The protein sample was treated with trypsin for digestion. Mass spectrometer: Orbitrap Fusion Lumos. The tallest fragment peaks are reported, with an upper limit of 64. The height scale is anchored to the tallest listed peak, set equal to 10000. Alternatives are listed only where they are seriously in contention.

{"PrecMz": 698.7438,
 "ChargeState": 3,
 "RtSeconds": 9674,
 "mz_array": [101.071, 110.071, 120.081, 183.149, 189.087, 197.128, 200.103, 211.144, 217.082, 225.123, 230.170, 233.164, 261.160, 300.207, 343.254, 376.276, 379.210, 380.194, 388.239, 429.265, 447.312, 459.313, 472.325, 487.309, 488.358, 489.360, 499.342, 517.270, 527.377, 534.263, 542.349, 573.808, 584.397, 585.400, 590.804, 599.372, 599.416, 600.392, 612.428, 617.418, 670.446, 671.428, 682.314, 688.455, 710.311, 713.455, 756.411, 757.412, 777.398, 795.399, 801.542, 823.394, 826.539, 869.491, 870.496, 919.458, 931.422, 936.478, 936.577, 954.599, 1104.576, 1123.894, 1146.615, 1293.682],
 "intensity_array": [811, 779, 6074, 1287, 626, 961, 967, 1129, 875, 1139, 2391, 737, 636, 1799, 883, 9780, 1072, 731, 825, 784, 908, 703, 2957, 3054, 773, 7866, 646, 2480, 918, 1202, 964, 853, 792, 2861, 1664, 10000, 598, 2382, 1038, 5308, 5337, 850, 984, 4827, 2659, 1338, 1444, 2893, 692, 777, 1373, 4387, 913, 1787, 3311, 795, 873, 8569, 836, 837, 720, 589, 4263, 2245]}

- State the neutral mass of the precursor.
  2093.210 Da, the result of (m/z minus 1.00728) times 3.

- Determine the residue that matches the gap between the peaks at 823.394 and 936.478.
  The spacing comes out at 113.084. That corresponds to leucine or isoleucine (L/I), residue mass 113.084.

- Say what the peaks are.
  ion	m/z
y(1)	376.28
y(2)	489.36
y(3)	617.42
y(4)	688.46
y(5)	801.54
b(6)	710.31
b(7)	823.39
b(8)	936.48
b(9)++	517.27
b(10)	1146.62
b(10)++	573.81
b(11)	1293.68
y(3)-NH3	600.39
y(4)-H2O	670.45
y(4)-NH3	671.43
b(8)-NH3	919.46
a(6)	682.31
a(7)	795.40
internal-LP-CO	183.15
internal-AQ	200.10
internal-LP	211.14
internal-LF-CO	233.16
internal-LF	261.16
internal-IEH	380.19
imm. Q	101.07
imm. H	110.07
imm. F	120.08
intact tag	230.17

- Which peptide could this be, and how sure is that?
  DNTIEHLLPLFLAQLK[TMT6plex]
ID confidence: 0.98
Also possible: n/a

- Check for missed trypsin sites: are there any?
  Zero missed sites.